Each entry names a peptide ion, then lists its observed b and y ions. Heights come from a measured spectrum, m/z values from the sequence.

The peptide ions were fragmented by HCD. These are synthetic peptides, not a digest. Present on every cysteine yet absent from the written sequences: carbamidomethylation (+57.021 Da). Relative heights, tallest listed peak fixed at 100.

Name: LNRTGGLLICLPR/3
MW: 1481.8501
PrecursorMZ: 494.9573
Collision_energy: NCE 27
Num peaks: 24
175.119 3 y1
228.134 1 b2
272.172 11 y2
273.147 7 y4++
300.167 1 b6++
329.689 15 y5++
356.709 4 b7++
384.235 1 b3
385.256 17 y3
386.231 2 y6++
413.251 8 b8++
469.793 1 b9++
485.283 1 b4
542.305 1 b5
545.286 100 y4
599.326 13 b6
628.369 2 y11++
658.370 59 y5
685.390 7 y12++
712.410 61 b7
771.455 11 y6
825.494 61 b8
938.578 8 b9
1098.609 1 b10

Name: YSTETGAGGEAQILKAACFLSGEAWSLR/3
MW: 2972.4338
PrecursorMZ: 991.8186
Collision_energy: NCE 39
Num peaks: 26
175.119 83 y1
251.103 49 b2
288.203 20 y2
352.150 9 b3
375.235 36 y3
481.193 6 b4
632.352 72 y5
761.394 10 y6
789.394 2 b16++
798.404 10 y14++
818.416 42 y7
905.448 79 y8
1018.532 37 y9
1132.578 3 y21++
1152.480 2 b12
1165.600 39 y10
1196.608 5 y23++
1247.131 3 y24++
1325.631 58 y11
1378.649 4 b14
1396.668 68 y12
1467.705 100 y13
1595.800 44 y14
1708.884 36 y15
1821.968 8 y16
1950.027 3 y17

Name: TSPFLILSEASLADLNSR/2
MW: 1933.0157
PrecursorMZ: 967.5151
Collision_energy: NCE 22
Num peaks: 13
175.119 21 y1
262.151 15 y2
546.292 36 b5
604.305 39 y5
659.376 37 b6
675.342 61 y6
873.475 100 y16++
875.458 58 y8
946.495 90 y9
1059.572 29 b10
1075.538 42 y10
1162.570 60 y11
1275.654 77 y12

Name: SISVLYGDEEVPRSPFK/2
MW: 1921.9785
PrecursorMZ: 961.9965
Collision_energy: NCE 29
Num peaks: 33
147.113 5 y1
201.123 20 b2
288.155 26 b3
294.181 2 y2
387.224 35 b4
391.234 7 y3
478.266 5 y4
500.308 25 b5
630.815 5 y11++
634.367 5 y5
663.371 5 b6
712.346 23 y12++
731.420 100 y6
768.888 35 y13++
818.422 18 y14++
830.488 20 y7
835.420 6 b8
861.938 50 y15++
888.944 2 b16++
918.481 3 y16++
959.531 17 y8
964.462 4 b9
1088.573 27 y9
1093.505 8 b10
1192.573 3 b11
1203.600 16 y10
1260.622 98 y11
1423.685 78 y12
1445.727 3 b13
1532.759 5 b14
1536.769 35 y13
1635.838 3 y14
1722.870 5 y15

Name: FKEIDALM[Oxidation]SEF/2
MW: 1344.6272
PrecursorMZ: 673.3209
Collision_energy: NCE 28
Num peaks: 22
166.086 100 y1
276.171 44 b2
295.129 8 y2
352.684 2 b6++
382.161 15 y3
405.213 33 b3
409.226 8 b7++
482.744 25 b8++
518.297 37 b4
526.260 7 b9++
529.196 28 y4
590.781 4 b10++
633.324 35 b5
642.280 11 y5
704.361 45 b6
713.317 3 y6
817.445 83 b7
828.344 2 y7
964.481 41 b8
1051.513 21 b9
1180.555 26 b10
1198.566 3 y10

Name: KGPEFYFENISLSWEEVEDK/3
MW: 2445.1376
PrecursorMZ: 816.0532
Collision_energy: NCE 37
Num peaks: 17
147.113 60 y1
262.140 60 y2
391.182 41 y3
412.219 11 b4
490.251 64 y4
559.287 38 b5
619.293 47 y5
722.351 84 b6
748.336 61 y6
869.419 63 b7
934.415 42 y7
998.462 72 b8
1021.447 87 y8
1112.505 100 b9
1134.531 25 y9
1221.563 37 y10
1225.589 10 b10

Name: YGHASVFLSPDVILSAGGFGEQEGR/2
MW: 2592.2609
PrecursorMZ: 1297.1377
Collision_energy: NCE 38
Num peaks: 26
175.119 8 y1
232.140 26 y2
358.151 100 b3
361.183 4 y3
429.188 37 b4
489.242 21 y4
516.220 33 b5
615.289 27 b6
618.284 5 y5
675.306 10 y6
762.357 19 b7
822.374 4 y7
829.433 1 b16++
875.441 8 b8
879.396 6 y8
936.417 15 y9
962.473 5 b9
1007.454 11 y10
1094.486 16 y11
1207.570 15 y12
1320.654 11 y13
1419.723 36 y14
1534.750 5 y15
1631.802 35 y16
1718.834 19 y17
1978.987 9 y19

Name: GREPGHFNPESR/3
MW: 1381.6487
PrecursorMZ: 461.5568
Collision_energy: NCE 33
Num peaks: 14
175.119 36 y1
244.627 12 y4++
262.151 36 y2
317.656 66 b6++
343.172 10 b3
391.191 33 b7++
391.194 33 y3
448.212 50 b8++
472.223 7 y8++
488.246 100 y4
497.247 53 b5
602.289 61 y5
634.306 51 b6
749.358 47 y6

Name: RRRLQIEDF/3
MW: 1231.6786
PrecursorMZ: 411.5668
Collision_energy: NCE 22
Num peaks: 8
166.086 54 y1
235.159 2 b3++
281.113 15 y2
291.701 2 b4++
355.730 6 b5++
410.156 1 y3
476.794 38 b7++
534.307 100 b8++

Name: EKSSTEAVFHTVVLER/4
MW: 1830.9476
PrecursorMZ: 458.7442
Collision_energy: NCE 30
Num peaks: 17
175.119 76 y1
258.145 9 b2
304.162 12 y2
417.246 50 y3
427.248 72 y7++
432.209 7 b4
500.782 59 y8++
510.272 11 b14+++
516.314 42 y4
550.317 27 y9++
568.309 8 y15+++
585.835 63 y10++
615.382 40 y5
650.356 10 y11++
716.430 100 y6
853.489 24 y7
1000.557 8 y8

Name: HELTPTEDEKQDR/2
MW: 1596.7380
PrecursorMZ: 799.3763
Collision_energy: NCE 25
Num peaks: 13
175.119 25 y1
267.109 89 b2
380.193 34 b3
481.241 68 b4
666.326 18 y11++
730.847 22 y12++
790.369 81 y6
923.411 19 b8
1117.512 100 y9
1218.560 65 y10
1331.644 77 y11
1423.634 33 b12
1460.686 19 y12

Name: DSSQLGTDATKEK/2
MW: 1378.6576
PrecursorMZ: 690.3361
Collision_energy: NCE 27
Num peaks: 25
147.113 6 y1
203.066 11 b2
276.155 6 y2
290.098 2 b3
404.250 6 y3
418.157 24 b4
481.761 2 y9++
505.298 5 y4
531.241 17 b5
545.791 12 y10++
576.335 10 y5
588.262 2 b6
589.307 32 y11++
632.823 26 y12++
689.310 2 b7
691.362 9 y6
792.410 13 y7
804.337 3 b8
849.431 100 y8
875.374 1 b9
962.515 50 y9
976.422 2 b10
1090.574 6 y10
1177.606 4 y11
1233.559 8 b12